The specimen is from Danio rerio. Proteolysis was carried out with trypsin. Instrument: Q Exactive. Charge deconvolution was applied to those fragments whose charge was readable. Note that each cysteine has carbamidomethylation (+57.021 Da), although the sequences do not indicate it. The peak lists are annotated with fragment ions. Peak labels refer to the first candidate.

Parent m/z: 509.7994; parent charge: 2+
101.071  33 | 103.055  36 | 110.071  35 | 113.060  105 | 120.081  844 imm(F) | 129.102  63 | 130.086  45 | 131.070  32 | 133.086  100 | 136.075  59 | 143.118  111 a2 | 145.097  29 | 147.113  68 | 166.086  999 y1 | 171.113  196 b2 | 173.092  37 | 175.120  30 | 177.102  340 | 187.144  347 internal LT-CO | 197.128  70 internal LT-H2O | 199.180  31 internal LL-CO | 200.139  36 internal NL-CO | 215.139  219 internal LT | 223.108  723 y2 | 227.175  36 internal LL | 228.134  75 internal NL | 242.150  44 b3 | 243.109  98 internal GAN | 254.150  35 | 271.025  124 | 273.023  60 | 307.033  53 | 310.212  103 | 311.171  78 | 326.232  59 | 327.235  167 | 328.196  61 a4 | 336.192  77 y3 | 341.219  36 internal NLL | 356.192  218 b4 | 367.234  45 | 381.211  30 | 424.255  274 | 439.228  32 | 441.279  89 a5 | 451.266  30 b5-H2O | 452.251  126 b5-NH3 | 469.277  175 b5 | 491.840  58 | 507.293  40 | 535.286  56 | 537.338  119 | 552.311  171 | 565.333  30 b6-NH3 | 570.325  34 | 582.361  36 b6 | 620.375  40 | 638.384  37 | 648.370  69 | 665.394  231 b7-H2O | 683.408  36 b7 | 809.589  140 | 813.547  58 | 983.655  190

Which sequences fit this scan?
{"LGANLLTIGF": 0.99}

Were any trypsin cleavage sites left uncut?
The peptide contains none.

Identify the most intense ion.
m/z 166.086 represents y1, namely the last residue (F), charge 1+.

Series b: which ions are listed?
b2, b3, b4, b5, b6 and b7.

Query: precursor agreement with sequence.
The calculated m/z comes out at 509.8002, for an error of -1.6 ppm.